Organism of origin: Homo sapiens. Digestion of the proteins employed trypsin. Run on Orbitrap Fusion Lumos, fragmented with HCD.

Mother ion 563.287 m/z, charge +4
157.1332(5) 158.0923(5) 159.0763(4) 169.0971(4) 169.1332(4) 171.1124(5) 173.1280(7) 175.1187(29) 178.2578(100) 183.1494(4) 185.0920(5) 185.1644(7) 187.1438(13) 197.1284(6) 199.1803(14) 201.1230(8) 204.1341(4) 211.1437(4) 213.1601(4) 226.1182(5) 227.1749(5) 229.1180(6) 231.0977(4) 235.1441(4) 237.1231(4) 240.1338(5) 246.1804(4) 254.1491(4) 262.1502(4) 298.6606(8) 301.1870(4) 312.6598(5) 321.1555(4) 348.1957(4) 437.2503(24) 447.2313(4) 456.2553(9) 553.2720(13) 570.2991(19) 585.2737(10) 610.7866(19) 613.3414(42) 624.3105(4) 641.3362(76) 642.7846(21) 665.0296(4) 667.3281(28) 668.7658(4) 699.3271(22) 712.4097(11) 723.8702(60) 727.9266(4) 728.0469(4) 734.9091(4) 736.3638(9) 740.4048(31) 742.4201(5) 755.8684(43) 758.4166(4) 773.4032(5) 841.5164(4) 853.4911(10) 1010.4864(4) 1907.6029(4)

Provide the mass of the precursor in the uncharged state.
2249.119 Da; that is (m/z − 1.00728) times 4.

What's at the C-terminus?
Arginine, symbol R.

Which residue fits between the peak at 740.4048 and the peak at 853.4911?
With a residue mass of 113.0841, leucine or isoleucine (L/I) matches the gap of 113.0863.

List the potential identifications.
ARDINAVLIDM(+15.99)ERQGDVYR - confident

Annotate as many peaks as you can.
641.3362: b6 | 723.8702: y12-CH4SO 2+ | 755.8684: y12 2+ | 613.3414: a6 | 740.4048: b7 | 175.1187: y1 | 667.3281: y11-CH4SO 2+ | 437.2503: y3 | 699.3271: y11 2+ | 642.7846: y10 2+ | 570.2991: b5 | 610.7866: y10-CH4SO 2+ | 199.1803: int. LI-CO | 553.2720: b5-NH3 | 712.4097: a7 | 853.4911: b8 | 585.2737: y9 2+ | 456.2553: b4 | 201.1230: int. DI-CO | 185.1644: int. VL-CO | 229.1180: int. DI | 158.0923: y1-NH3 | 171.1124: int. AV | 227.1749: int. LI | 312.6598: b6-NH3 2+ | 447.2313: y7 2+ | 321.1555: y2-NH3 | 213.1601: int. VL | 624.3105: b6-NH3

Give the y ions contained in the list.
y1, y3, y7, y9, y10, y11 and y12.

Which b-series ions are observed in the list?
b4, b5, b6, b7 and b8.